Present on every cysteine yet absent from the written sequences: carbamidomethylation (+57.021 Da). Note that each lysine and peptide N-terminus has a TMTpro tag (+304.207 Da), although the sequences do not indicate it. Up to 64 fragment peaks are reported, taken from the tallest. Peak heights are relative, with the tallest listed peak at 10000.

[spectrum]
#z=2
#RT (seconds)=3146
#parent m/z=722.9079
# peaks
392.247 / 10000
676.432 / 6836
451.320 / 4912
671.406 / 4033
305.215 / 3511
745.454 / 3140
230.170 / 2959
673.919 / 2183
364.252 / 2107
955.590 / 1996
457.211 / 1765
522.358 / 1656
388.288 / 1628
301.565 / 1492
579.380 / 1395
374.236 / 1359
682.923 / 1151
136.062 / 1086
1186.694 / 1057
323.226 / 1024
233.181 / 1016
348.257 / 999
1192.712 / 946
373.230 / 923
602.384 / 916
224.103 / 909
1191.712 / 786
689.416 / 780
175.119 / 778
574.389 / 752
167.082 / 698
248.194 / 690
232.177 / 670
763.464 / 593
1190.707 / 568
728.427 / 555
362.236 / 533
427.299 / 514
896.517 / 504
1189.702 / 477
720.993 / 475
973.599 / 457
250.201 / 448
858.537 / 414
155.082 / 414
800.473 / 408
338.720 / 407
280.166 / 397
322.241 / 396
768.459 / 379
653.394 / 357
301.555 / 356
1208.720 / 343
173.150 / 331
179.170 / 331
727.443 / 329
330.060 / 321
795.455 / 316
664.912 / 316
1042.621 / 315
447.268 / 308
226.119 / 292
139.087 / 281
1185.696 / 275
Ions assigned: 451.32 = y(1), 522.36 = y(2), 579.38 = y(3), 676.43 = y(4), 338.72 = y(4)++, 392.25 = b(1), 602.38 = b(3), 745.45 = y(5)-H3PO4, 373.23 = y(5)-H3PO4++, 858.54 = y(6)-H3PO4, 955.59 = y(7)-H3PO4, 671.41 = b(4)-H3PO4, 768.46 = b(5)-H3PO4, 896.52 = b(7)-H3PO4, 364.25 = a(1), 574.39 = a(3), 673.92 = parent-H3PO4++, 155.08 = int PG, 226.12 = int PGA, 305.22 = whole tag
Peptide call: SPLS[+79.9663]PGAK
Confidence: 0.99
Close rivals: nothing close
Modifications: phosphorylation on S4 | Molecular formula: C49[13C]14H108N11[15N]4O20P | Theoretical neutral mass: 1443.7984 Da | Matched intensity: 60% | Taxon: Mus musculus | Order not shown by the fragments: P2-L3

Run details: Taxonomy: Mus musculus. Sample conditions: material: brain. Digestion protease: trypsin. The measurements used Q Exactive HF as the mass spectrometer and HCD for fragmentation.